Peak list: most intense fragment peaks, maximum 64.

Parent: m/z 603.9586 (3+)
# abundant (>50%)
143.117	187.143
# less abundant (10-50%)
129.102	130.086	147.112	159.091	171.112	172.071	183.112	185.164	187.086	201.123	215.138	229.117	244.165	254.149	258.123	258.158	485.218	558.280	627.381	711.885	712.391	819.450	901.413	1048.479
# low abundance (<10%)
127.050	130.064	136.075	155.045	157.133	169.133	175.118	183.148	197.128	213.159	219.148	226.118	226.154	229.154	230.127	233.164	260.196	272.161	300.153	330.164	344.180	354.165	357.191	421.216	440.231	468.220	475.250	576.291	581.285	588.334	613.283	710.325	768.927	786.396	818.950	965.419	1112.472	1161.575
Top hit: EVAWVIFDEVHYM(ox)R 0.98
Mods: oxidation on M13 | Elemental formula: C84H120N20O23S | Monoisotopic mass: 1808.8556 Da | Error: -0.9 ppm | Intensity explained: 24% | Measured neutral mass: 1808.854 Da
What each peak is: y1 175.118; y3 485.218; y7 965.419; y8 1112.472; y9++ 613.283; b2 229.117; b3 300.153; y3-CH4SO 421.216; y4-CH4SO 558.280; y7-CH4SO 901.413; y8-CH4SO 1048.479; y9-CH4SO++ 581.285; b4-H2O 468.220; a2 201.123; a3 272.161; imm(Y) 136.075; imm(W) 159.091

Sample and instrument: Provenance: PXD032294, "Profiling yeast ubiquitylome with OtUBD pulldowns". Biological source: Saccharomyces cerevisiae. Experimental condition: material: whole cell lysate, affinity pulldown eluate; medium: YPD; time: mid-exponential phase. enzyme=trypsin. The mass spectrometer used for acquisition was Q Exactive.